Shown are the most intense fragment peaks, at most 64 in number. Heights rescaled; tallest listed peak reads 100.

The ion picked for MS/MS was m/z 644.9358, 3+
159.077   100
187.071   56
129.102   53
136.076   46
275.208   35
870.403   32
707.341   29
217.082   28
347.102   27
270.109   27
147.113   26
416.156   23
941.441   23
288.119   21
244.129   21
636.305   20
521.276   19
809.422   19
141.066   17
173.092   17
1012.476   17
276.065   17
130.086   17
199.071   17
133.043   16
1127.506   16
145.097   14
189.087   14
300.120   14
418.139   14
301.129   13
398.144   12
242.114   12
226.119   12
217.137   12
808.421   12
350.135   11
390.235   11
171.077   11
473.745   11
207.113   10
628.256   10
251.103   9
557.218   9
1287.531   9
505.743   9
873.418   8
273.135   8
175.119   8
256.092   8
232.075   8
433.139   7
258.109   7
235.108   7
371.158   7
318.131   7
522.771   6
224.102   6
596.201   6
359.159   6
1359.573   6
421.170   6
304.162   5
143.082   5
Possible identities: {"DATDTAAC[Carbamidomethyl]DAAYADMDKK": "very strong, 99%"}
Mods: carbamidomethylation on C8 | Bonds covered: 13 of 17 | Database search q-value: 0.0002 | Source protein: Conserved domain protein (TDE_0572, Q73Q71) | Stretches of unproven order: D1-A2, D4-A7
Matched peaks: 159.077 a(2) | 187.071 b(2) | 129.102 y(1)-H2O | 136.076 imm. Y | 275.208 y(2) | 870.403 y(7) | 707.341 y(6) | 217.082 internal TD | 347.102 internal AC[Carbamidomethyl]D | 270.109 b(3)-H2O | 147.113 y(1) | 941.441 y(8) | 288.119 b(3) | 244.129 internal DK | 636.305 y(5) | 521.276 y(4) | 173.092 internal AT | 1012.476 y(9) | 276.065 internal C[Carbamidomethyl]D | 130.086 y(1)-NH3 | 199.071 internal TD-H2O | 133.043 imm. C(cam) | 1127.506 y(10) | 145.097 internal AT-CO | 189.087 internal TD-CO | 300.120 internal TDT-H2O | 418.139 internal AAC[Carbamidomethyl]D | 350.135 internal YAD | 390.235 y(3) | 207.113 internal AY-CO | 628.256 b(7)-H2O | 557.218 b(6)-H2O | 1287.531 y(11) | 232.075 internal AC[Carbamidomethyl] | 433.139 internal ADMD | 258.109 internal DAA | 235.108 internal AY | 318.131 internal TDT | 359.159 internal DTAA | 421.170 internal DAAY | 143.082 internal AA

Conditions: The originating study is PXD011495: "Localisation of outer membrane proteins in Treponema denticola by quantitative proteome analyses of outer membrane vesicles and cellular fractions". The sample material stems from Treponema denticola ATCC 35405. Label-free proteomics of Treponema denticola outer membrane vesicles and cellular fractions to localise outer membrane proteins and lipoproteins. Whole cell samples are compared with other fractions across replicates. Sample conditions: strain: ATCC 35405. Digested with trypsin. MS used: Q Exactive.